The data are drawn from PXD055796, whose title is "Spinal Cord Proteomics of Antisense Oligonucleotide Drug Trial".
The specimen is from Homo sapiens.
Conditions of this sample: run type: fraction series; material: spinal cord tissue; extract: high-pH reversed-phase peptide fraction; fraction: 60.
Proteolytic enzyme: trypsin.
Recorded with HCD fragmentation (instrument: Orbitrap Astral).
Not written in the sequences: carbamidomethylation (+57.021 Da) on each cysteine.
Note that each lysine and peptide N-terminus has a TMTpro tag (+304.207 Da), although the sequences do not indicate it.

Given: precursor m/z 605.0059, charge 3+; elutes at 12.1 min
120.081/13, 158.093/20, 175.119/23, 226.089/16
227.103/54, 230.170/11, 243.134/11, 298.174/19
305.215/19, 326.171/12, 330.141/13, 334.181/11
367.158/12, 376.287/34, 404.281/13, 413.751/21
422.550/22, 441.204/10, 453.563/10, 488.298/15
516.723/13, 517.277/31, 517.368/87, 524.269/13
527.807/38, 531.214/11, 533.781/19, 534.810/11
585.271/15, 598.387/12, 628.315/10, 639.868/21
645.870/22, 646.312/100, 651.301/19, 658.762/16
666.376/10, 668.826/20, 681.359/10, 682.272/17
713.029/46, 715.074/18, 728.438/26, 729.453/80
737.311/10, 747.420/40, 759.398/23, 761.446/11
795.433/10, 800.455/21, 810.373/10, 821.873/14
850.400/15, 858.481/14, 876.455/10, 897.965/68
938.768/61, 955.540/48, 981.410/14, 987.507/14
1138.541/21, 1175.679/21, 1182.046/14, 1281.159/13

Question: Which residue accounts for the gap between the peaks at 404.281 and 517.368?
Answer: Delta = 113.087; match: leucine or isoleucine (L/I) (residue mass 113.084).

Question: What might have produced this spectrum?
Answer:
  VLPDPEVLEAVGDR, confident, 99%

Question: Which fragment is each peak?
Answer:
158.09	y1-NH3
175.12	y1
305.22	intact tag
326.17	int(LPD)
330.14	y3-NH3
376.29	a1
404.28	b1
517.28	y5
517.37	b2
533.78	y10-H2O^2
628.32	y6-H2O
646.31	y6
729.45	b4
759.40	y7
858.48	y8
955.54	b6
987.51	y9